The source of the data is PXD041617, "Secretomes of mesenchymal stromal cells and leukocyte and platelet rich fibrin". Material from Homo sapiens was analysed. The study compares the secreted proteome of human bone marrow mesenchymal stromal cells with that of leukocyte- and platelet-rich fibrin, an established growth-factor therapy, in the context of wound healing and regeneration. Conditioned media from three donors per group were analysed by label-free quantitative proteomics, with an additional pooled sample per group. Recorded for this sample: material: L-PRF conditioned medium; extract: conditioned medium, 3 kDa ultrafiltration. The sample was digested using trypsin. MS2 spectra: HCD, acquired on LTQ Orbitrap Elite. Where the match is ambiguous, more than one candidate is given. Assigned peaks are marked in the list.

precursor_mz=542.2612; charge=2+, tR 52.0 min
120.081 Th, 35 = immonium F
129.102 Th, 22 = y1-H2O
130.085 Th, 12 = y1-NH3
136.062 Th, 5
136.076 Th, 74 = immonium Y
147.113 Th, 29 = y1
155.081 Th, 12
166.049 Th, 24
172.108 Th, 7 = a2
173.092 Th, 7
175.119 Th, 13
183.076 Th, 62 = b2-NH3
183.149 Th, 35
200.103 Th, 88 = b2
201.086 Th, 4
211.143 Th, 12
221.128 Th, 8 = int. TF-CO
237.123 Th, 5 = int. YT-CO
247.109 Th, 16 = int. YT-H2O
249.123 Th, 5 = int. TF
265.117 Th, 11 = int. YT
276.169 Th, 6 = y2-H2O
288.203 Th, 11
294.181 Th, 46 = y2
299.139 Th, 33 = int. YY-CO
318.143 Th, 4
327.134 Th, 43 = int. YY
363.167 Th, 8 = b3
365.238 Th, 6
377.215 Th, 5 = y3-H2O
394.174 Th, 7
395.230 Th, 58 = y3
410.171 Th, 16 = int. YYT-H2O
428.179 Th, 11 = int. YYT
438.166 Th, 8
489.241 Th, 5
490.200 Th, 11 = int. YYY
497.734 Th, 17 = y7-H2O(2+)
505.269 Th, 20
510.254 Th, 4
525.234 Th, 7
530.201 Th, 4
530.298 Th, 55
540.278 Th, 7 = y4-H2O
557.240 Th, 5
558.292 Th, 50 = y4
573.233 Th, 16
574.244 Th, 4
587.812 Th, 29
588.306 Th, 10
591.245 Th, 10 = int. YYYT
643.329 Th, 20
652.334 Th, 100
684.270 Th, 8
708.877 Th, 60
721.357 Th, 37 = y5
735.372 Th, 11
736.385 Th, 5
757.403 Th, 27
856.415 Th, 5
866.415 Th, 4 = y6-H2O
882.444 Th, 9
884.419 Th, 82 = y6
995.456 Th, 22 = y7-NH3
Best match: AQYYYTFK
Estimated probability: 99%
Next best: n/a
PTMs: none
Precursor error: +0.5 ppm
Intensity explained: 60%
Cleavages seen: 6 of 7
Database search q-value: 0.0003
Source protein: Coagulation factor XIII B chain (F13B, P05160)
Residues: 36-43
Protein's organism: Homo sapiens
Specificity: one end was not made by the enzyme
Order not shown by the fragments: A1-Q2